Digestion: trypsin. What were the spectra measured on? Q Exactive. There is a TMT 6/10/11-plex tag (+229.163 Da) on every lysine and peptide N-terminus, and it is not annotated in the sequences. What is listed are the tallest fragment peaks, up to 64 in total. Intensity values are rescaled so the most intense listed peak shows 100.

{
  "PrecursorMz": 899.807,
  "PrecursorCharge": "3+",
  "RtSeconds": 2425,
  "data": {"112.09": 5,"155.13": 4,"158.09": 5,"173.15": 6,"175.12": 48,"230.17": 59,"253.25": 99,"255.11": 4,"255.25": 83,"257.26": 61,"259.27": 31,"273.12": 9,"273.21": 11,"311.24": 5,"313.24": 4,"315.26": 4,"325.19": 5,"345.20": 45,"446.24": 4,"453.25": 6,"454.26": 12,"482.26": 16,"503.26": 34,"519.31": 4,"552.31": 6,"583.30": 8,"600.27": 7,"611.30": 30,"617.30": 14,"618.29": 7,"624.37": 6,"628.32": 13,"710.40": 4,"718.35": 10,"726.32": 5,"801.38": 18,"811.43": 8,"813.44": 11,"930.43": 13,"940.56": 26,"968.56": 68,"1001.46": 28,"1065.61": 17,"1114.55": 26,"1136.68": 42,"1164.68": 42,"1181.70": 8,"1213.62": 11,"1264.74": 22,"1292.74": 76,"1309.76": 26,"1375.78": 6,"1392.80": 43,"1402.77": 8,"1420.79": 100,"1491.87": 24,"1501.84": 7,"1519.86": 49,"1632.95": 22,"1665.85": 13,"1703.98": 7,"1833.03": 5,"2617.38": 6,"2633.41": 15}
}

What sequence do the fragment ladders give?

From precursor m/z 899.807 and charge 3+, the neutral mass comes to 2696.399 Da.

y ions: C-terminus first, starting mass water plus a proton (19.018):
y1 175.12: +156.10 = R
y(n) 446.24: +271.12 = a mass that would fit D + R
y(n) 503.26: +57.02 = G
y(n) 617.30: +114.04 = N
y(n) 718.35: +101.05 = T
Going from the last y ion to the whole peptide (MH+): 1979.06 = a stretch of undetermined residues

b ions read from the N-terminal end; the starting point is a proton (1.007):
b1 345.20: +344.19 = D with the terminal +229.16
b2 482.26: +137.06 = H
b3 611.30: +129.04 = E
b4 968.56: +357.26 = K(+229.16)
b5 1065.61: +97.05 = P
b6 1164.68: +99.07 = V
b7 1292.74: +128.06 = Q
b8 1420.79: +128.05 = Q
b9 1519.86: +99.07 = V
b10 1632.95: +113.09 = L/I
b11 1703.98: +71.03 = A
b12 1833.03: +129.05 = E

Across the two ladders, b 1833.03 to the complement of y 718.35: 147.03 = M(+15.99)

From these steps alone: DHEKPVQQVLAEM[Oxidation]TNG[gap 271.12]R. Mass does not tell L from I, so L stands for either.

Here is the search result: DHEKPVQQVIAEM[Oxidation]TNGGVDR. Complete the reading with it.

GVD weighs 271.117, for the gap of 271.12.
The whole peptide comes to 2696.396 Da, against 2696.399 measured.

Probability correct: 99%
Ion assignments: R-NH3 immonium (112.09), y1-NH3 (158.09), y1 (175.12), whole tag (230.17), y2-NH3 (273.12), internal PVQ (325.19), b1 (345.20), y4 (446.24), internal PVQQ (453.25), a2 (454.26), b2 (482.26), y5 (503.26), internal PVQQV (552.31), a3 (583.30), y6-NH3 (600.27), b3 (611.30), y6 (617.30), internal HEK (624.37), y7 (718.35), y8-CH4SO (801.38), y9-CH4SO (930.43), a4 (940.56), b4 (968.56), y10-CH4SO (1001.46), b5 (1065.61), y11-CH4SO (1114.55), a6 (1136.68), b6 (1164.68), y12-CH4SO (1213.62), a7 (1264.74), b7 (1292.74), a8 (1392.80), b8-H2O (1402.77), b8 (1420.79), a9 (1491.87), b9 (1519.86), b10 (1632.95), y16-CH4SO (1665.85), b11 (1703.98), b12 (1833.03)